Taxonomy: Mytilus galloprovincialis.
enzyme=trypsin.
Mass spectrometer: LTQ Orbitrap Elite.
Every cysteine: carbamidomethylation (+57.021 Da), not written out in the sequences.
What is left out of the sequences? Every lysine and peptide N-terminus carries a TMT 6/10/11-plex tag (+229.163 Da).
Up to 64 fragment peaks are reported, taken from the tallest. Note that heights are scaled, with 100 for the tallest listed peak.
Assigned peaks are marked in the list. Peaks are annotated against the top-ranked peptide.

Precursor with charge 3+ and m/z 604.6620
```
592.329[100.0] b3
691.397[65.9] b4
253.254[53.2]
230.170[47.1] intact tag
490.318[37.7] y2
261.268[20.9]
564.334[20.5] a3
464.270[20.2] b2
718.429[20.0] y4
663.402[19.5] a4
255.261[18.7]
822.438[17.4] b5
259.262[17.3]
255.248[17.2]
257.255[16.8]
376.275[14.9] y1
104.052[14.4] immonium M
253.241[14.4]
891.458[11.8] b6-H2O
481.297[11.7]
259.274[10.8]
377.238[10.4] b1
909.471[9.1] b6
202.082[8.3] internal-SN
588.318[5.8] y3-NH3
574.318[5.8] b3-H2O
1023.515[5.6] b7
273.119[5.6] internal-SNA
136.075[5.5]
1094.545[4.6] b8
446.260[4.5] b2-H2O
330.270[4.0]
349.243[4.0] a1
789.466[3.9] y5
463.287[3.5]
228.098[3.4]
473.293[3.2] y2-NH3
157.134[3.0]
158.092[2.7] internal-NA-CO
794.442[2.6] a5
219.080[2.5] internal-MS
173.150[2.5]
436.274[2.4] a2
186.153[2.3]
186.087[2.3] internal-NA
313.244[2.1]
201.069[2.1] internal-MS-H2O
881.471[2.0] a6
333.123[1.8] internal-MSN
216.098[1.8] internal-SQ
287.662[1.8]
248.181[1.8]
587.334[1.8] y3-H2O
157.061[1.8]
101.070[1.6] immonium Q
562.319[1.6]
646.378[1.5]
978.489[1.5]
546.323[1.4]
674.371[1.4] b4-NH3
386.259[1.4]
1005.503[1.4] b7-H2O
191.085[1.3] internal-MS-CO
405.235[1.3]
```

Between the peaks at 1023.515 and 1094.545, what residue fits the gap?
That is a gap of 71.030, so it matches alanine (A) (residue mass 71.037).

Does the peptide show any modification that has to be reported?
No, there is none to report.

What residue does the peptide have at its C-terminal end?
The residue is lysine (K).

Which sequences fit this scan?
FSQVMSNALDNK
Estimated probability: 99%

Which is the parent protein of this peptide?
Small ribosomal subunit protein uS13 (MGAL_10B015393, A0A8B6G0N3), residues 95 to 106.

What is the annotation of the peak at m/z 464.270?
The annotation at m/z 464.270 is b2, which stands for the first 2 residues (FS), charge 1+.